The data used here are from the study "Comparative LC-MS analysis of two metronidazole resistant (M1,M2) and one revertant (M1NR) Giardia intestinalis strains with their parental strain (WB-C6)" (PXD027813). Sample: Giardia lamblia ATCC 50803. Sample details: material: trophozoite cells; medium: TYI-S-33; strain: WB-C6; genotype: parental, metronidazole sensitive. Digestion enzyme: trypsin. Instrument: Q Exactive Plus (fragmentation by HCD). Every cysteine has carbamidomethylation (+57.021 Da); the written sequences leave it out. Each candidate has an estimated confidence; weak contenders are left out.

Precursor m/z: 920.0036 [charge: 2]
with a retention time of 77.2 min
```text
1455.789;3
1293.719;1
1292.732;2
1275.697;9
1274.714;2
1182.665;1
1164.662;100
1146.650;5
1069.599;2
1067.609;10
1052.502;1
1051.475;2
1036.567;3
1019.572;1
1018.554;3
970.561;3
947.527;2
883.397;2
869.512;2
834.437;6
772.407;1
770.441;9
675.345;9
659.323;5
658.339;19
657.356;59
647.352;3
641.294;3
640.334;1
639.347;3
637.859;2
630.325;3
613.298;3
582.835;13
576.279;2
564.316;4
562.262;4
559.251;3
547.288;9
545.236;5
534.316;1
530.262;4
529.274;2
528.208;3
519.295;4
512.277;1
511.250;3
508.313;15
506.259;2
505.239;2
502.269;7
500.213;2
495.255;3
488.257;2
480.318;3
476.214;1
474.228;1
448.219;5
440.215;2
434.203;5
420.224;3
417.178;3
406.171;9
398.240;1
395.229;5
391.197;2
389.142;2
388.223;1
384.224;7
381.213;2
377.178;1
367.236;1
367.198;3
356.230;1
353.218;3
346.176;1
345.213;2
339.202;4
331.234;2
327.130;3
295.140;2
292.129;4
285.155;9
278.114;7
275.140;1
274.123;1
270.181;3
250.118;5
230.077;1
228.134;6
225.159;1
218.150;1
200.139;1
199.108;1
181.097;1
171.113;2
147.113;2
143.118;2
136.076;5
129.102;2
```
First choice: VGINYQPPTVIPGGDLAK
Chance of being right: 0.99
Could also be: none close
Mass error: -0.6 ppm | Bonds covered: 12 of 17 | From protein: Tubulin alpha chain (GL50803_00103676, A8BPC0) | Location: 353-370 | Species: Giardia intestinalis | Precursor neutral mass: 1837.993 Da | Stretches of unproven order: V1-I3, P12-D15
Labelled peaks:
- 147.113: y1
- 218.150: y2
- 331.234: y3
- 657.356: y7
- 770.441: y8
- 869.512: y9
- 970.561: y10
- 1067.609: y11
- 1164.662: y12
- 582.835: y12^2
- 1292.732: y13
- 1455.789: y14
- 270.181: b3
- 384.224: b4
- 547.288: b5
- 675.345: b6
- 200.139: y2-H2O
- 639.347: y7-H2O
- 640.334: y7-NH3
- 1146.650: y12-H2O
- 1274.714: y13-H2O
- 1275.697: y13-NH3
- 637.859: y13-H2O^2
- 367.198: b4-NH3
- 529.274: b5-H2O
- 530.262: b5-NH3
- 129.102: a2
- 356.230: a4
- 519.295: a5
- 647.352: a6
- 143.118: internal-GI-CO
- 171.113: internal-GI
- 181.097: internal-PT-H2O
- 199.108: internal-PT
- 228.134: internal-IN
- 230.077: internal-GGD
- 250.118: internal-NY-CO
- 278.114: internal-NY
- 285.155: internal-GIN
- 292.129: internal-YQ
- 327.130: internal-PGGD
- 367.236: internal-VIPG
- 391.197: internal-INY
- 395.229: internal-PPTV
- 406.171: internal-NYQ
- 440.215: internal-PGGDL
- 448.219: internal-GINY
- 508.313: internal-PPTVI
- 511.250: internal-PGGDLA
- 136.076: Imm-Y